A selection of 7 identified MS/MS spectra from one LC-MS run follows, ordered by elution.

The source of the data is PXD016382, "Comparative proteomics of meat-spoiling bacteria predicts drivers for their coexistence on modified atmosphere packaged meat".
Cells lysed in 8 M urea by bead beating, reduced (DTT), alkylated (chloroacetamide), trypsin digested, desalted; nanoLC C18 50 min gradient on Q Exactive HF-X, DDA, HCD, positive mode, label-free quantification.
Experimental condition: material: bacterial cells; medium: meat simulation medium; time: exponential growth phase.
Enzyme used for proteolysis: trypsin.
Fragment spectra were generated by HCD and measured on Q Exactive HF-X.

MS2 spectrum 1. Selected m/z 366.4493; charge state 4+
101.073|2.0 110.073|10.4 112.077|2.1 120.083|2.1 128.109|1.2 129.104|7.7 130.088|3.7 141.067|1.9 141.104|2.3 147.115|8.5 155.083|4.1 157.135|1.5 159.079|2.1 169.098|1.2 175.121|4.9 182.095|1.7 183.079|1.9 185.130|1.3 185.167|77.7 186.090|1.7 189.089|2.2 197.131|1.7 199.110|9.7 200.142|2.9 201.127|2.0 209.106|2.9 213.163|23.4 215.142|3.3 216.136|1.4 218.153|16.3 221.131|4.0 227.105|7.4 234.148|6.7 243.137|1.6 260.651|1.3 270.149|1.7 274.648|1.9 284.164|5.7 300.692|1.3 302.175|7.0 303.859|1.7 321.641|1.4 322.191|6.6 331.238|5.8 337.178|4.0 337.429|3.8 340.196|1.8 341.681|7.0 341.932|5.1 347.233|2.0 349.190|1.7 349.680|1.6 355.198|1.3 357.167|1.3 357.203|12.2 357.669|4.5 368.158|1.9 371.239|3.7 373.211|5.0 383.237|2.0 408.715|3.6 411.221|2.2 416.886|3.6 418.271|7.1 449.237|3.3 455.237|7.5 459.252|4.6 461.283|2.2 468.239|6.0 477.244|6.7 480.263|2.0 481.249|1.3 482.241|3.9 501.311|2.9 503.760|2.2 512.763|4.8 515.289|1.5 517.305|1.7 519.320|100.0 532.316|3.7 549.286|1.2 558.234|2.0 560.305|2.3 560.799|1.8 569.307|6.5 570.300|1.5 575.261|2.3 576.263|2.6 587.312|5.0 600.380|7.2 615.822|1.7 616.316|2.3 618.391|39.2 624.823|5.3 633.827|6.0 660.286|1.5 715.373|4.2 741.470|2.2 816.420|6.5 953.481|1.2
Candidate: VPELAHTQQHFR (0.99)
Fragment assignments: imm(Q) at 101.073; imm(H) at 110.073; imm(F) at 120.083; y1 at 175.121; b2 at 197.131; y2 at 322.191; y11^4 at 341.681; y11^4 M+1 at 341.932; y5-17^2 at 349.680; y6^2 at 408.715; y11^3 at 455.237; y3 at 459.252; y7-18^2 at 468.239; y7^2 at 477.244; y8-18^2 at 503.760; y8^2 at 512.763; y9-18^2 at 560.305; y9^2 at 569.307; y4 at 587.312; y10-18^2 at 624.823; y10^2 at 633.827; y5 at 715.373; y6 at 816.420; y7 at 953.481
Likely co-fragmented peptide: IVTSIAK (2+, m/z 366.24): y1 at 147.115; b2 at 213.163; y2 at 218.153; y3 at 331.238; y4 at 418.271; y5 at 519.320; y6 at 618.391

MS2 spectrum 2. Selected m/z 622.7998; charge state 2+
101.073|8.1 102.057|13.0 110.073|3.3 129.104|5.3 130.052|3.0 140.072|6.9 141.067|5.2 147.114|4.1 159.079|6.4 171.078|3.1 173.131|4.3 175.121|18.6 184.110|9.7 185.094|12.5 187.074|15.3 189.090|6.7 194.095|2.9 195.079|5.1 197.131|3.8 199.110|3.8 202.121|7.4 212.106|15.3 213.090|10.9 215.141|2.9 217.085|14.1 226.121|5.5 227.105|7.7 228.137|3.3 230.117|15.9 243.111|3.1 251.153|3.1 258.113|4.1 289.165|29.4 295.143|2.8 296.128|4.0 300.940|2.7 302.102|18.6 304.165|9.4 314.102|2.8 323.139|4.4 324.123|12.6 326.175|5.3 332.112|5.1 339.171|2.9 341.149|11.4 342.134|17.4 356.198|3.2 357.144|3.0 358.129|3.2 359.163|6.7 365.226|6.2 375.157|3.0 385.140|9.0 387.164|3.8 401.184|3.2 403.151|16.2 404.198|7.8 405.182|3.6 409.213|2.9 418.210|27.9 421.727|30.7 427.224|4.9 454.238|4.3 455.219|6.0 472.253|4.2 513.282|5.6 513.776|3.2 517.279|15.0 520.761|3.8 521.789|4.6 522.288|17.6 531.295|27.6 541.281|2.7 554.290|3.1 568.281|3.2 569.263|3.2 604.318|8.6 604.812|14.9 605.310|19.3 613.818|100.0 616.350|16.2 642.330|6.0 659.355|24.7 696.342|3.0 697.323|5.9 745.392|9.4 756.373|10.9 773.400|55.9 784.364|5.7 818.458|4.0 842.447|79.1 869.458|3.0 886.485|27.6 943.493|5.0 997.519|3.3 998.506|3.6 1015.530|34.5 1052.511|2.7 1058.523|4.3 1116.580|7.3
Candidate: ADDTPEVIDNR (0.99)
Fragment assignments: imm(E) at 102.057; a2 at 159.079; y1 at 175.121; b2 at 187.074; y2 at 289.165; b3 at 302.102; DDT-18 internal at 314.102; PEV internal at 326.175; DDT internal at 332.112; a4 at 375.157; b4-18 at 385.140; y3-17 at 387.164; b4 at 403.151; y3 at 404.198; y7^2 at 421.727; TPEV internal at 427.224; y8^2 at 472.253; y4 at 517.279; y9-18^2 at 520.761; PEVID internal at 554.290; y5 at 616.350; y6 at 745.392; y7 at 842.447; y8 at 943.493; y9 at 1058.523
Likely co-fragmented peptide: QTELNQLNER (2+, m/z 622.82): b2 at 230.117; y2 at 304.165; b3 at 359.163; y3 at 418.210; y4 at 531.295; y5 at 659.355; y6 at 773.400; y7 at 886.485; y8 at 1015.530; y9 at 1116.580

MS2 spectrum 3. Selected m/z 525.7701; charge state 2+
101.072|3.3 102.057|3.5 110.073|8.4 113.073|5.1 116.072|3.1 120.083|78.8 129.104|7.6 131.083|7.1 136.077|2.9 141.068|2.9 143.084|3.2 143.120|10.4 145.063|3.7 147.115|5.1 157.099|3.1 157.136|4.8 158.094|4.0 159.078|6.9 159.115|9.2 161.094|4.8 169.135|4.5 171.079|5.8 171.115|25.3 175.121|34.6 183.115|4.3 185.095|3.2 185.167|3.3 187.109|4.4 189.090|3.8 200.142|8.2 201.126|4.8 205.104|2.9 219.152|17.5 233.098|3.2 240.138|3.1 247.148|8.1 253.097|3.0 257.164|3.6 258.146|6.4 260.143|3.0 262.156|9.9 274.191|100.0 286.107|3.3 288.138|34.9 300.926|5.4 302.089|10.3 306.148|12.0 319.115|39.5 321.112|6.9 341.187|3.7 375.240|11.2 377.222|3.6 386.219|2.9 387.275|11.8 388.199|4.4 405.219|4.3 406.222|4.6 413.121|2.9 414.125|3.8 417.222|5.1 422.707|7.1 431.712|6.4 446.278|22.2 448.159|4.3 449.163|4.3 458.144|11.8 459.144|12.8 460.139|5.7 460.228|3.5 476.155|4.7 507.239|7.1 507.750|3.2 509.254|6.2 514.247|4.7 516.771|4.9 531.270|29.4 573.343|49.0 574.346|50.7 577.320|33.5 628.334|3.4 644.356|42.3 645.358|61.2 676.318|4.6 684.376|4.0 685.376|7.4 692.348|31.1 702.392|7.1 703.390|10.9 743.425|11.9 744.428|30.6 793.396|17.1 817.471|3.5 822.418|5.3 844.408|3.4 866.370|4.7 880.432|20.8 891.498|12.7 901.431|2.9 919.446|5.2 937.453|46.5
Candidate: LGSTDMAISR (0.90)
Fragment assignments: a2 at 143.120; y1-17 at 158.094; b2 at 171.115; y1 at 175.121; b3-18 at 240.138; b3 at 258.146; y2 at 262.156; b4-18 at 341.187; y3 at 375.240; y7-18^2 at 388.199; y8-18^2 at 431.712; y4 at 446.278; y9-18^2 at 460.228; p-18^2 at 516.771; y5 at 577.320; y6 at 692.348; y7 at 793.396; y8 at 880.432; y9-18 at 919.446; y9 at 937.453
Likely co-fragmented peptide: GTFVINQNR (2+, m/z 524.79): b2 at 159.078; b3 at 306.148; b4 at 405.219; y4 at 531.270; y5 at 644.356; y6 at 743.425

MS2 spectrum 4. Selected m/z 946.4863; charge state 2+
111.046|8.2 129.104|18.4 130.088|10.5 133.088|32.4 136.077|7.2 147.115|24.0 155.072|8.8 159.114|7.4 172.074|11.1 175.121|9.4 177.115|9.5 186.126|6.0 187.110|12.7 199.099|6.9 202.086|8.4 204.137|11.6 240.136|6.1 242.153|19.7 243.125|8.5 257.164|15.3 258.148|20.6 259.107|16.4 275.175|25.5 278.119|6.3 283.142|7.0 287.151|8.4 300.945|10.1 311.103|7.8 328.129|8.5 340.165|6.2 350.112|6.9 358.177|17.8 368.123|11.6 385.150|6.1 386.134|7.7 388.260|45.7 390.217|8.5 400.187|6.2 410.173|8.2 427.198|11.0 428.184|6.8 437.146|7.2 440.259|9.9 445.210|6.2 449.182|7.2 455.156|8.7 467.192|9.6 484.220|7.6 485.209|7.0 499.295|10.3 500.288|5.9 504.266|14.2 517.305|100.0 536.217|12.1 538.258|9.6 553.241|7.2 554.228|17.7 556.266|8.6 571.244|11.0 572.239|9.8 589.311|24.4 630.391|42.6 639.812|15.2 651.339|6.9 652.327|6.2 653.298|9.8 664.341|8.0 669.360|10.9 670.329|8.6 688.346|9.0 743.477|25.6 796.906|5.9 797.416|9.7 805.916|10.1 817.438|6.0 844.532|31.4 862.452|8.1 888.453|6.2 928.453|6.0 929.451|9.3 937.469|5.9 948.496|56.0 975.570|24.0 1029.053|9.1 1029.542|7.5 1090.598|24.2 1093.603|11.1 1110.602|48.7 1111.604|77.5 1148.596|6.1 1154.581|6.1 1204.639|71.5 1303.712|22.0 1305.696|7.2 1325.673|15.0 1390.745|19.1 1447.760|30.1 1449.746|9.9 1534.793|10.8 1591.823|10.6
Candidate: VSNGSGSVNDMTLIELQK (0.99)
Fragment assignments: y1-18 at 129.104; y1-17 at 130.088; y1 at 147.115; a2 at 159.114; NG internal at 172.074; b2 at 187.110; SN internal at 202.086; LQ internal at 242.153; y2-18 at 257.164; y2-17 at 258.148; SNG internal at 259.107; y2 at 275.175; b3-18 at 283.142; b4-18 at 340.165; b4 at 358.177; y3 at 388.260; b5-18 at 427.198; b5-17 at 428.184; b5 at 445.210; b6-18 at 484.220; b6-17 at 485.209; y4-18 at 499.295; y4 at 517.305; b7-17 at 572.239; y5 at 630.391; b8-18 at 670.329; y6 at 743.477; y7 at 844.532; y8 at 975.570; y9 at 1090.598; y10 at 1204.639; y11 at 1303.712; y12 at 1390.745; y13 at 1447.760; y14 at 1534.793; y15 at 1591.823

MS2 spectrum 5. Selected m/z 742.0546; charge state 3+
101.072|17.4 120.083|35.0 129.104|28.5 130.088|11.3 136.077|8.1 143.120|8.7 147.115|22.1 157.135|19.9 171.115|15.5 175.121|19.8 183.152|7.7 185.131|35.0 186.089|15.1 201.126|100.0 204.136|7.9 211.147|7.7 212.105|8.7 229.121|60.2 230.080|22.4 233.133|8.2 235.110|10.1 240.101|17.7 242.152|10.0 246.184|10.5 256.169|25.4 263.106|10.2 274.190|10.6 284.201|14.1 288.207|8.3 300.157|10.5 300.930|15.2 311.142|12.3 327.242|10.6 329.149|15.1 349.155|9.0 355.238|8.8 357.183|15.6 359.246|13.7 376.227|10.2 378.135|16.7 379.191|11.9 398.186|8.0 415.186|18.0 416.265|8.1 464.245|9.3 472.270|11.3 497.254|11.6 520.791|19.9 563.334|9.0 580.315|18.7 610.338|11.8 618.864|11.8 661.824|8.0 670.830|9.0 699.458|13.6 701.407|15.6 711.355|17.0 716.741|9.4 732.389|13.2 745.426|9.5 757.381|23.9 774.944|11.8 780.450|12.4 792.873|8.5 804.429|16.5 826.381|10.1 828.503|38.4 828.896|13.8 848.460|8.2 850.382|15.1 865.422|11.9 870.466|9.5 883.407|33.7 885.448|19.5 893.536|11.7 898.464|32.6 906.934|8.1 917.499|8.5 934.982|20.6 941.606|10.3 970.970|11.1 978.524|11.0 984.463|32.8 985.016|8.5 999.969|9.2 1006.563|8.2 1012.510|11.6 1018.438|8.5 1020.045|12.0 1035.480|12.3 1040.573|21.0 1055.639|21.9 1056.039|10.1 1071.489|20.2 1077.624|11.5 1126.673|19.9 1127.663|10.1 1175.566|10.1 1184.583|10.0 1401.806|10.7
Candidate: LGLPYHVIM[Oxidation]LSTGDMGFSAAK (0.99)
Fragment assignments: imm(F) at 120.083; y1-18 at 129.104; y1-17 at 130.088; imm(Y) at 136.077; a2 at 143.120; y1 at 147.115; b2 at 171.115; y2-17 at 201.126; b3 at 284.201; y4 at 376.227; PYH internal at 398.186; PYHV internal at 497.254; b9^2 at 520.791; y6 at 580.315; PYHVI internal at 610.338; y7 at 711.355; PYHVIM[Oxidation] internal at 757.381; b7 at 780.450; y8 at 826.381; y9 at 883.407; b8 at 893.536; y18^2 at 970.970; y10 at 984.463; b9 at 1040.573; y20^2 at 1056.039; y11 at 1071.489; y12 at 1184.583
Likely co-fragmented peptide: VEQANIENILALR (2+, m/z 741.93): y1 at 175.121; b2 at 229.121; y2 at 288.207; b3 at 357.183; y3 at 359.246; y6 at 699.458; y7 at 828.503; y9 at 1055.639; y10 at 1126.673

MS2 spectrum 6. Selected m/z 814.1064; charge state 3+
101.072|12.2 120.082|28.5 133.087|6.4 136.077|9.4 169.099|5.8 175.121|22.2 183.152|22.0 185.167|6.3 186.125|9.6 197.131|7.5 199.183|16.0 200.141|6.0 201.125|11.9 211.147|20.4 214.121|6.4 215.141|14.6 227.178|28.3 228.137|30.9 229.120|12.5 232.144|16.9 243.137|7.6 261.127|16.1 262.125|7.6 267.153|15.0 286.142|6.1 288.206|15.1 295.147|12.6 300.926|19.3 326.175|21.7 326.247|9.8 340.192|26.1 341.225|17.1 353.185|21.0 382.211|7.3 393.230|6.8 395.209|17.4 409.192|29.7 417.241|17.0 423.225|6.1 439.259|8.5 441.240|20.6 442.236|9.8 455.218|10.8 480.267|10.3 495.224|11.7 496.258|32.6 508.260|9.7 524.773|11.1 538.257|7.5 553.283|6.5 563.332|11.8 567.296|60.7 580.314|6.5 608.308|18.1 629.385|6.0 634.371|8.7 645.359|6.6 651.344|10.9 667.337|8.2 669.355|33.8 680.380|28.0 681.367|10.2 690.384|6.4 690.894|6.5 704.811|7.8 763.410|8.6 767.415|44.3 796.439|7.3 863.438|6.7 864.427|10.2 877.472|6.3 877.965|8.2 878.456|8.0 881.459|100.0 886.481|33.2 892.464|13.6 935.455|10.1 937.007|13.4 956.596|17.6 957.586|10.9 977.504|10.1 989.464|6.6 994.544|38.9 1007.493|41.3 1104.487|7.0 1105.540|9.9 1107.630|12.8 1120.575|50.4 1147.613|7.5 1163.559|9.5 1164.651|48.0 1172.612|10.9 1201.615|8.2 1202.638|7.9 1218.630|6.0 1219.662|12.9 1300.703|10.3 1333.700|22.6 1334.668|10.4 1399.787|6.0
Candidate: IDPIETPEGPNIGLINSLATYGR (0.99)
Fragment assignments: imm(Y) at 136.077; y1 at 175.121; PI-28 internal at 183.152; LI-28 internal at 199.183; NI-28 internal at 200.141; a2 at 201.125; PI internal at 211.147; IE-28 internal at 215.141; LI internal at 227.178; NI internal at 228.137; b2 at 229.120; y2 at 232.144; IE internal at 243.137; b3 at 326.175; PIE internal at 340.192; LIN internal at 341.225; GPNI internal at 382.211; y3 at 395.209; b4 at 439.259; PIET internal at 441.240; DPIE internal at 455.218; PEGPN internal at 495.224; y4 at 496.258; y5 at 567.296; PEGPNI internal at 608.308; b6-18 at 651.344; PIETPE internal at 667.337; b6 at 669.355; y6 at 680.380; y7 at 767.415; y8-17 at 864.427; y17-18^2 at 877.472; y17-17^2 at 877.965; y8 at 881.459; y17^2 at 886.481; y18^2 at 937.007; y9 at 994.544; y10 at 1107.630; y11 at 1164.651
Likely co-fragmented peptide: FFNVLDEEAGLAFR (2+, m/z 814.42): b2 at 295.147; y3 at 393.230; b3 at 409.192; b4 at 508.260; y6 at 634.371; y8 at 892.464; y9 at 1007.493; y10 at 1120.575; y12 at 1333.700

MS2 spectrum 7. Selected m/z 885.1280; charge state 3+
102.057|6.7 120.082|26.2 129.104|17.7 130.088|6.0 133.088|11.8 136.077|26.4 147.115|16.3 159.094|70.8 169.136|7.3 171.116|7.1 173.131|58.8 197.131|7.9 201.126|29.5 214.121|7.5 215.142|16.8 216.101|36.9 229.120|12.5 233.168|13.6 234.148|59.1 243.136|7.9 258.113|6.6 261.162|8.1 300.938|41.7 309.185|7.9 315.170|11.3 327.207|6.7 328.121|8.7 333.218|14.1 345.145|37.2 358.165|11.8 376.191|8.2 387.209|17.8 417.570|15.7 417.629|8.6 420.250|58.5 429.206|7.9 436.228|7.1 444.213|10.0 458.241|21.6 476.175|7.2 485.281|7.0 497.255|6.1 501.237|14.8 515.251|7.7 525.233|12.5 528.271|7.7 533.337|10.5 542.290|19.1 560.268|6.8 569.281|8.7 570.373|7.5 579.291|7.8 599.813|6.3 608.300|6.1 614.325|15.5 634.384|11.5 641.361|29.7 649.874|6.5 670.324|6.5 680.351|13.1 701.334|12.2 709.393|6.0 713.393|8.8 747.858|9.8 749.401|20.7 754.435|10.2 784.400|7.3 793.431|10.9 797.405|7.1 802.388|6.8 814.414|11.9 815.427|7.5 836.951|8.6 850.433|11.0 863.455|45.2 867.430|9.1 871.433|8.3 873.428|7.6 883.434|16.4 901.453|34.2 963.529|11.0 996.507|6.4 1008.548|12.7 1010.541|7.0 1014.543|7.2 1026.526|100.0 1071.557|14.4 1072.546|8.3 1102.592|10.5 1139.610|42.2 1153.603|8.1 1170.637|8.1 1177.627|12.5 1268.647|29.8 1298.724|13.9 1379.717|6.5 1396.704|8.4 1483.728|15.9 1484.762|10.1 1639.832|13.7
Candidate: SIWAETNVIGVSQEIYNDTISVSK (0.99)
Fragment assignments: imm(E) at 102.057; y1-18 at 129.104; y1-17 at 130.088; imm(Y) at 136.077; y1 at 147.115; imm(W) at 159.094; IG internal at 171.116; a2 at 173.131; TI-18 internal at 197.131; b2 at 201.126; NV internal at 214.121; TI internal at 215.142; TN internal at 216.101; y2 at 234.148; EI internal at 243.136; QE internal at 258.113; y6-17^2 at 309.185; TNV internal at 315.170; NVI internal at 327.207; y3 at 333.218; ETN internal at 345.145; b3 at 387.209; y4 at 420.250; ETNV internal at 444.213; b4 at 458.241; y5 at 533.337; b5-18 at 569.281; y6 at 634.384; b6-18 at 670.324; y7 at 749.401; b7 at 802.388; y8 at 863.455; b8-18 at 883.434; b8 at 901.453; b9 at 1014.543; y9 at 1026.526; b10 at 1071.557; y10 at 1139.610; b11-17 at 1153.603; b11 at 1170.637; y11 at 1268.647; y12 at 1396.704; y13 at 1483.728; y15 at 1639.832